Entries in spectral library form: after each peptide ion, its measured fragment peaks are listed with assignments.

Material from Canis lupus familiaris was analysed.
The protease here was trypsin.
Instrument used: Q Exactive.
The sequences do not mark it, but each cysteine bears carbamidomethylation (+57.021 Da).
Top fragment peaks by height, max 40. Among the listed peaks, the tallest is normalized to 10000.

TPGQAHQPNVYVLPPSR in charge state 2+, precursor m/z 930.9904
peak 110.072 1140 "imm(H)"
peak 171.113 601 "a2"
peak 175.119 673 "y1"
peak 209.104 516 "internal AH"
peak 266.125 1198 "internal HQ"
peak 283.140 1014 "internal PGQ"
peak 337.163 922 "internal QAH"
peak 354.177 518 "internal PGQA"
peak 384.188 686 "b4"
peak 394.181 481 "internal GQAH"
peak 396.224 465
peak 437.214 635 "b5-H2O"
peak 439.230 1245 "y4-NH3"
peak 455.224 597 "b5"
peak 456.257 5850 "y4"
peak 522.242 580
peak 569.342 1444 "y5"
peak 574.274 1340 "b6-H2O"
peak 592.281 1110 "b6"
peak 609.313 1321
peak 619.294 561 "internal PGQAHQ"
peak 668.409 472 "y6"
peak 676.313 476
peak 686.376 468
peak 702.335 896 "b7-H2O"
peak 703.883 667 "y12^2+"
peak 720.342 2289 "b7"
peak 831.473 687 "y7"
peak 831.933 536 "y15^2+"
peak 832.456 686
peak 880.463 655 "y16^2+"
peak 922.485 709 "precursor-NH3^2+"
peak 922.972 467
peak 1128.560 773
peak 1141.638 10000 "y10"
peak 1252.682 721 "y11-NH3"
peak 1269.699 2585 "y11"
peak 1405.729 621 "b13"
peak 1406.751 1976 "y12"
peak 1477.787 739 "y13"
ID confidence: 99%

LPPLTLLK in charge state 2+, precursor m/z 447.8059
peak 126.055 846
peak 129.102 2338 "y1-H2O"
peak 130.086 1399 "y1-NH3"
peak 136.076 519
peak 147.113 2068 "y1"
peak 149.024 991
peak 149.045 1074
peak 167.056 2766
peak 168.056 696
peak 169.052 1097
peak 175.119 801
peak 183.114 847
peak 183.149 5508 "a2"
peak 211.144 2805 "b2"
peak 215.139 801 "internal LT"
peak 223.064 507
peak 225.043 843
peak 227.041 609
peak 260.197 944 "y2"
peak 294.181 1302 "internal PLT-H2O"
peak 312.192 2588 "internal PLT"
peak 342.737 1376 "y6^2+"
peak 343.017 839
peak 344.996 867
peak 359.029 2152
peak 360.029 2192
peak 361.027 10000
peak 373.280 742 "y3"
peak 391.264 3965 "y7^2+"
peak 397.282 748
peak 407.266 1346
peak 425.276 2406 "internal PLTL"
peak 474.330 1315 "y4"
peak 510.364 538
peak 522.329 837 "b5"
peak 538.362 729 "internal PLTLL"
peak 587.413 641 "y5"
peak 635.414 521 "b6"
peak 684.466 6450 "y6"
peak 781.516 966 "y7"
ID confidence: 99%

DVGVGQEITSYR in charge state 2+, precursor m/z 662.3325
peak 101.071 355 "imm(Q)"
peak 127.087 569
peak 129.103 3721 "internal VG-CO"
peak 132.987 1132
peak 133.086 424
peak 136.076 282 "imm(Y)"
peak 142.087 376
peak 157.097 1114 "internal VG"
peak 158.092 286 "y1-NH3"
peak 169.061 367
peak 175.118 1680 "y1"
peak 186.088 942 "internal GQ"
peak 187.108 10000 "a2"
peak 193.097 505
peak 199.169 318
peak 215.103 5806 "b2"
peak 227.199 330
peak 244.078 522
peak 266.050 313
peak 272.124 6963 "b3"
peak 321.154 335 "y2-NH3"
peak 336.066 434
peak 343.198 423
peak 354.035 413
peak 354.077 7158
peak 425.215 1322 "y3"
peak 526.261 2898 "y4"
peak 639.348 2573 "y5"
peak 640.342 344
peak 768.385 2805 "y6"
peak 896.436 1329
peak 936.436 1121 "y8-NH3"
peak 953.470 9727 "y8"
peak 1052.538 407 "y9"
peak 1109.558 2383 "y10"
ID confidence: 99%

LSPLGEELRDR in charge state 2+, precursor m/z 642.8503
peak 101.071 928
peak 110.072 296
peak 112.088 853 "imm(R-NH3)"
peak 120.081 1175
peak 129.103 748
peak 133.086 796
peak 157.098 667 "internal SP-CO"
peak 171.138 1107
peak 173.129 1417 "a2"
peak 175.119 5112 "y1"
peak 183.149 2463 "internal PL-CO"
peak 185.092 470 "internal SP"
peak 187.108 666
peak 201.124 997 "b2"
peak 211.144 1416 "internal PL"
peak 227.201 722
peak 268.167 579 "internal PLG"
peak 280.167 847 "b3-H2O"
peak 290.146 302 "y2"
peak 332.097 875
peak 343.163 292
peak 344.692 670 "y5^2+"
peak 437.724 632 "y7^2+"
peak 533.789 814 "y9-H2O^2+"
peak 534.279 2714 "y9-NH3^2+"
peak 542.792 10000 "y9^2+"
peak 577.798 651 "y10-NH3^2+"
peak 586.309 4029 "y10^2+"
peak 627.846 540
peak 633.840 1664 "precursor-H2O^2+"
peak 714.426 274
peak 814.406 298
peak 857.414 1991 "y7-NH3"
peak 874.436 859 "y7"
peak 910.462 995
peak 970.503 967 "y8-NH3"
peak 987.521 583 "y8"
peak 1067.557 277 "y9-NH3"
peak 1110.585 1232 "b10"
peak 1128.592 729
ID confidence: 99%